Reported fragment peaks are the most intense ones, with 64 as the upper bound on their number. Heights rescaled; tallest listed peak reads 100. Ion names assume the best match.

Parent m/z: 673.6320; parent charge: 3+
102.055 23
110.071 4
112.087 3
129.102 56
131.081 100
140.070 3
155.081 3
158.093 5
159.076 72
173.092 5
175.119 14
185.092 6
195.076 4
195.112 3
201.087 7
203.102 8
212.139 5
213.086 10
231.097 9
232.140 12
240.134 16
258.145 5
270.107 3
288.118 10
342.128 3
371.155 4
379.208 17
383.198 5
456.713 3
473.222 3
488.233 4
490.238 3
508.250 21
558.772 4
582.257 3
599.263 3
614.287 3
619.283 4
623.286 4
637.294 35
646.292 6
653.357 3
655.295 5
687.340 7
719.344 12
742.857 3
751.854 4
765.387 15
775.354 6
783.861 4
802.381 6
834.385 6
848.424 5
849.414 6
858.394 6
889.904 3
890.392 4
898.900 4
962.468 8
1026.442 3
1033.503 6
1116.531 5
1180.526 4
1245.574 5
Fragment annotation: 175.119 (y1), 232.140 (y2), 379.208 (y3), 508.250 (y4), 637.294 (y5), 765.387 (y6), 383.198 (y6(2+)), 456.713 (y7(2+)), 159.076 (b2), 288.118 (b3), 158.093 (y1-NH3), 490.238 (y4-H2O), 619.283 (y5-H2O), 848.424 (y7-CH4SO), 962.468 (y8-CH4SO), 1033.503 (y9-CH4SO), 270.107 (b3-H2O), 371.155 (b4-H2O), 131.081 (a2), 173.092 (int. AE-CO), 201.087 (int. AE), 203.102 (int. ET-CO), 213.086 (int. ET-H2O), 231.097 (int. ET), 240.134 (int. EK-H2O), 258.145 (int. EK), 488.233 (int. ETEK), 102.055 (immonium E), 112.087 (immonium R-NH3)
Rank 1: SAETEKEM[+15.9949]ANM[+15.9949]KEEFGR (prob. 0.99)
Mods: oxidation on M8 and oxidation on M11
Calculated mass: 2017.8721 Da
Precursor error: +1.0 ppm
Share of listed intensity explained: 67%
Cleavages seen: 9 of 16
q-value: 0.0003

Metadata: The analysed material came from Mus musculus. The peptides come from proteins digested with trypsin. Data were collected with HCD fragmentation on Q Exactive HF.